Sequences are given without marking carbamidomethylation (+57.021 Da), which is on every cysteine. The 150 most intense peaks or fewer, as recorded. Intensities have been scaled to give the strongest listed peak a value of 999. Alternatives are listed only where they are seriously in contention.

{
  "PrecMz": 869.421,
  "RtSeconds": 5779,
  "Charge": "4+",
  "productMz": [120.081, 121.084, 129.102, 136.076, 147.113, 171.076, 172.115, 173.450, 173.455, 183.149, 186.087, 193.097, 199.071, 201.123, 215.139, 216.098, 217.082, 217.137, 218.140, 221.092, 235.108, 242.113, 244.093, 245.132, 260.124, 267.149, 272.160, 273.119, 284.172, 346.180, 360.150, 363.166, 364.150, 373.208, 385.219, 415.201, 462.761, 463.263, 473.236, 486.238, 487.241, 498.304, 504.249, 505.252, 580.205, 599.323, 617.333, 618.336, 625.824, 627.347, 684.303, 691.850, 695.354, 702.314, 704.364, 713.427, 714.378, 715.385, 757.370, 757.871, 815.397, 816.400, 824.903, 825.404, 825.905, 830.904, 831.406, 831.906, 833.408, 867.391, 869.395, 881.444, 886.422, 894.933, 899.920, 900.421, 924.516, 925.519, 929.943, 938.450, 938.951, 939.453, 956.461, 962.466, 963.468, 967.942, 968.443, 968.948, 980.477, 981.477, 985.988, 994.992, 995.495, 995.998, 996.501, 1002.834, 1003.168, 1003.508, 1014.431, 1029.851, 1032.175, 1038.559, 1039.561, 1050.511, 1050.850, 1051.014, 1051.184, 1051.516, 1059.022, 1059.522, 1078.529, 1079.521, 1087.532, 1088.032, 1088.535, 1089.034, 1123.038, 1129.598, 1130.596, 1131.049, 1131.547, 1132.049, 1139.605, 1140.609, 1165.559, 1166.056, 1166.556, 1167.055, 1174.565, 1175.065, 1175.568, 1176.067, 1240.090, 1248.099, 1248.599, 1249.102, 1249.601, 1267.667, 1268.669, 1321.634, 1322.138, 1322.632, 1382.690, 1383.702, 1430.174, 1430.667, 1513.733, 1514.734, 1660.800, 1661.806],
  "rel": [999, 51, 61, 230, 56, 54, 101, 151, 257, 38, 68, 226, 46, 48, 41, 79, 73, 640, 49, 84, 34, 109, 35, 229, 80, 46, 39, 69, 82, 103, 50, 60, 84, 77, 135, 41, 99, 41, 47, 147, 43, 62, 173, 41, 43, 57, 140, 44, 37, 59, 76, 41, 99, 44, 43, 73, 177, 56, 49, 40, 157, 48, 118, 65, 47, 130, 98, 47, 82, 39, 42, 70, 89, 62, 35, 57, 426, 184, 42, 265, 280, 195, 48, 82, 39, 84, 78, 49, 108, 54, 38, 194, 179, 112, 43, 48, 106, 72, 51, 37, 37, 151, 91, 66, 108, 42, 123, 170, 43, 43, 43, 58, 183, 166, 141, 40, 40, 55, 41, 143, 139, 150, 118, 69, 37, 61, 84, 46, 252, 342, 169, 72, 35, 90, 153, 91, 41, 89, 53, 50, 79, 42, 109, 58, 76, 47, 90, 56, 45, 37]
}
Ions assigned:
120.081,imm F
217.137,a2
924.516,y8
1175.065,y21^2+ isotope
938.951,y16^2+ isotope
938.450,y16^2+
1174.565,y21^2+
245.132,b2
939.453,y16^2+ 2nd isotope
994.992,y17^2+
925.519,y8 isotope
1087.532,y19^2+
995.495,y17^2+ isotope
714.378,y6
504.249,b5
1175.568,y21^2+ 2nd isotope
1088.032,y19^2+ isotope
815.397,b8-H2O
1248.599,y22^2+ isotope
1038.559,y9
1132.049,y20^2+ 2nd isotope
486.238,b5-H2O
1131.049,y20^2+
1088.535,y19^2+ 2nd isotope
617.333,b6
1131.547,y20^2+ isotope
385.219,y3
830.904,y14^2+
1139.605,y10
995.998,y17^2+ 2nd isotope
1382.690,y12
242.113,internal-TSA-H2O
980.477,b9
346.180,b3
462.761,y8^2+
831.406,y14^2+ isotope
1039.561,y9 isotope
1249.102,y22^2+ 2nd isotope
1513.733,y13
1248.099,y22^2+
886.422,y15-NH3^2+
1267.667,y11
364.150,internal-SEF
1166.556,y21-NH3^2+ isotope
833.408,b8
284.172,y2
962.466,b9-H2O
260.124,internal-TSA
1322.138,y23^2+ isotope
216.098,internal-SQ
373.208,internal-ITSA
217.082,internal-SE
1176.067,y21^2+ 3rd isotope
1140.609,y10 isotope
273.119,internal-SGQ
186.087,internal-GQ
1050.511,y18-NH3^2+
498.304,y4
894.933,y15^2+
1166.056,y21-NH3^2+
129.102,y1-H2O
363.166,internal-SQF
627.347,y5
1383.702,y12 isotope
599.323,b6-H2O
1514.734,y13 isotope
715.385,y6 isotope
147.113,y1
981.477,b9 isotope
1268.669,y11 isotope
121.084,imm F isotope
360.150,internal-SSGQ
1321.634,y23^2+
218.140,a2 isotope
757.370,y13^2+
816.400,b8-H2O isotope
201.123,internal-IS
831.906,y14^2+ 2nd isotope
199.071,internal-SE-H2O
1167.055,y21-NH3^2+ 2nd isotope
1660.800,y14
618.336,b6 isotope
1059.522,y18^2+ isotope
487.241,b5-H2O isotope
1078.529,y19-H2O^2+
704.364,b7
996.501,y17^2+ 3rd isotope
1059.022,y18^2+
1322.632,y23^2+ 2nd isotope
929.943,y16-NH3^2+
1051.014,y18-NH3^2+ isotope
415.201,b4-H2O
463.263,y8^2+ isotope
691.850,y12^2+
505.252,b5 isotope
1249.601,y22^2+ 3rd isotope
215.139,internal-IT
757.871,y13^2+ isotope
1089.034,y19^2+ 3rd isotope
272.160,internal-SAI
963.468,b9-H2O isotope
985.988,y17-H2O^2+
625.824,y11-NH3^2+
1165.559,y21-H2O^2+
1661.806,y14 isotope
244.093,internal-DQ
235.108,internal-FS
Peptide: MITSAISEFFSSGQLSQFMDQTNPLSEITHK
Confidence: 99%
Modified residues: none
Chemical formula: C152H236N38O51S2
Bond coverage: 27 of 30
Source protein: DNA-directed RNA polymerase subunit beta (rpoB, A0AA86AJL6)
Position in protein: 514-544
Neutral mass: 3473.655 Da
Order taken from the database: M1-I2, S4-A5, P24-L25

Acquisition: Species listed for the study: Sulfurospirillum multivorans and Sulfurospirillum cavolei NBRC 109482. Sample conditions: material: cells; extract: crude extract, short SDS gel cleanup. Cleaved with trypsin. Measured on Orbitrap Fusion (HCD).